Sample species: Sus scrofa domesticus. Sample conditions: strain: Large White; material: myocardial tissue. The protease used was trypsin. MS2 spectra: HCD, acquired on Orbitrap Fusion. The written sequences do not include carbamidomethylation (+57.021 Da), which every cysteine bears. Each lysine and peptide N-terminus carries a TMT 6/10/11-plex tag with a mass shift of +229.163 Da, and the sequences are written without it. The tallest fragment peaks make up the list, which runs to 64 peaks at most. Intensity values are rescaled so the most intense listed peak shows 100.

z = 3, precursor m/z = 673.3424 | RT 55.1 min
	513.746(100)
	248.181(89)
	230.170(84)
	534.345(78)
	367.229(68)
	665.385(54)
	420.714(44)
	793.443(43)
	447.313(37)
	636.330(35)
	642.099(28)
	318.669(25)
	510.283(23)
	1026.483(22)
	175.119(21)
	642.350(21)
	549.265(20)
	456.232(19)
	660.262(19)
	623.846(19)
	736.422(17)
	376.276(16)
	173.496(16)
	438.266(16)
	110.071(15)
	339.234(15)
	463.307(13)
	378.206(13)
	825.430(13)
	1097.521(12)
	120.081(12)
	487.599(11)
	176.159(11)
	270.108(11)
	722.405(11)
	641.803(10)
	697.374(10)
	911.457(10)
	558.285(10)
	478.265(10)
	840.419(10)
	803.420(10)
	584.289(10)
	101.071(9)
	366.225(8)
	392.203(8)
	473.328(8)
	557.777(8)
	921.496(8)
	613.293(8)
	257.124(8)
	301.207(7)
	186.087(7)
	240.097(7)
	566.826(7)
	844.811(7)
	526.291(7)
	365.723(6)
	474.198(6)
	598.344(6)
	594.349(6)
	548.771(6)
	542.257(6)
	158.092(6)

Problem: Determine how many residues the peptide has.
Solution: Peptide length = 16 residues.

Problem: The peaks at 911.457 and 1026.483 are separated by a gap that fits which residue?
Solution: The step is 115.026; aspartate (D) has residue mass 115.027 and matches it.

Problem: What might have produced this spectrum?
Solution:
  HPGDFGADAQGAMSKA, very high

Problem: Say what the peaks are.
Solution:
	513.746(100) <b8²⁺>
	248.181(89) <none>
	230.170(84) <whole tag>
	534.345(78) <y3>
	367.229(68) <b1>
	665.385(54) <y4>
	420.714(44) <b6²⁺>
	793.443(43) <y6>
	447.313(37) <y2>
	636.330(35) <b4>
	642.099(28) <none>
	318.669(25) <b4²⁺>
	510.283(23) <none>
	1026.483(22) <b8>
	175.119(21) <none>
	642.350(21) <none>
	549.265(20) <b9²⁺>
	456.232(19) <b7²⁺>
	660.262(19) <none>
	623.846(19) <none>
	736.422(17) <y5>
	376.276(16) <none>
	173.496(16) <none>
	438.266(16) <none>
	110.071(15) <immonium H>
	339.234(15) <a1>
	463.307(13) <none>
	378.206(13) <none>
	825.430(13) <none>
	1097.521(12) <b9>
	120.081(12) <immonium F>
	487.599(11) <none>
	176.159(11) <none>
	270.108(11) <internal-PGD>
	722.405(11) <none>
	641.803(10) <b11²⁺>
	697.374(10) <none>
	911.457(10) <b7>
	558.285(10) <none>
	478.265(10) <none>
	840.419(10) <b6>
	803.420(10) <none>
	584.289(10) <none>
	101.071(9) <immonium Q>
	366.225(8) <none>
	392.203(8) <b5²⁺>
	473.328(8) <none>
	557.777(8) <none>
	921.496(8) <y7>
	613.293(8) <b10²⁺>
	257.124(8) <internal-AQG>
	301.207(7) <none>
	186.087(7) <internal-QG>
	240.097(7) <none>
	566.826(7) <none>
	844.811(7) <none>
	526.291(7) <none>
	365.723(6) <none>
	474.198(6) <internal-PGDFG>
	598.344(6) <none>
	594.349(6) <none>
	548.771(6) <none>
	542.257(6) <none>
	158.092(6) <internal-QG-CO>

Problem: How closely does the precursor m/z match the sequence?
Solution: -1.9 ppm, based on a calculated m/z of 673.3437.

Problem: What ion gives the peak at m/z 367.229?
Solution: mz=367.229; ion=b1; description=the first residue (H), charge 1+

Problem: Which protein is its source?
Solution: Myoglobin (MB, P02189), residues 120 to 135; it is shared, with other genes numbering 4.